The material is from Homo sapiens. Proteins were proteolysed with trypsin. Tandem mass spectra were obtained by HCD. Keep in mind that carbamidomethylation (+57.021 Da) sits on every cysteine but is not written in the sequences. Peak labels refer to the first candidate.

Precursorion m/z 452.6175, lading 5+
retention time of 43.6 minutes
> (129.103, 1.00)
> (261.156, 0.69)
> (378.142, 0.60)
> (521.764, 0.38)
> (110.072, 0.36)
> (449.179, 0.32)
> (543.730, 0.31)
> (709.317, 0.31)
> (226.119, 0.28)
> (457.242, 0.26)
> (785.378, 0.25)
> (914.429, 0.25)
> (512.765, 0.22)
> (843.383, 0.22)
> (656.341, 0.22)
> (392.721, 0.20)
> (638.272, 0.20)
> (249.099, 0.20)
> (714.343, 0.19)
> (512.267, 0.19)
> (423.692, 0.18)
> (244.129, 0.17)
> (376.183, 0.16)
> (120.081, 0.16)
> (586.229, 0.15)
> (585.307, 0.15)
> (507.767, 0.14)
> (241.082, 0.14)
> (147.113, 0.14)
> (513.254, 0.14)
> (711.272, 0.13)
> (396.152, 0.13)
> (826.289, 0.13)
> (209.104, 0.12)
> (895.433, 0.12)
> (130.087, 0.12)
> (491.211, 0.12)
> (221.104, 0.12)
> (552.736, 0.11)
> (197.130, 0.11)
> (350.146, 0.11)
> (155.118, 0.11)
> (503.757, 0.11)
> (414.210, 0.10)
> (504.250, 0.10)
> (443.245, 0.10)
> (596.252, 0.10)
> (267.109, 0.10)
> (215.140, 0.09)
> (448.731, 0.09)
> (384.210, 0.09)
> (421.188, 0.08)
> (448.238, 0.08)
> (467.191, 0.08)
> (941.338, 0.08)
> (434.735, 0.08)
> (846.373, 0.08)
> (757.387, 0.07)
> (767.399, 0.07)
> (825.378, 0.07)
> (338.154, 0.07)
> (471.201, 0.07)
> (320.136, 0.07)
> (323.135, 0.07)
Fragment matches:
y(1)	147.113
y(2)	261.156
y(3)	376.183
y(4)	491.211
y(6)	709.317
y(7)	846.373
y(7)^2+	423.692
y(9)^2+	552.736
b(7)^2+	392.721
b(8)^2+	457.242
b(9)^2+	521.764
y(1)-H2O	129.103
y(1)-NH3	130.087
y(2)-NH3	244.129
y(9)-H2O^2+	543.730
b(7)-NH3^2+	384.210
b(8)-H2O^2+	448.238
b(8)-NH3^2+	448.731
b(9)-NH3^2+	513.254
internal-HA	209.104
internal-EH-H2O	249.099
internal-EH	267.109
internal-EEH-H2O	378.142
internal-EEH	396.152
internal-AADR	414.210
internal-EEHA	467.191
internal-HAFD	471.201
imm. H	110.072
imm. F	120.081
Plausible peptides:
- KAADRLEEEIEEHAFDDNK | 99%
Calculated monoisotopic mass: 2258.0451 Da; Mass error: +2.7 ppm; Intensity explained: 57%; Neutral mass: 2258.051 Da; Stretches of unproven order: K1-E7, A14-F15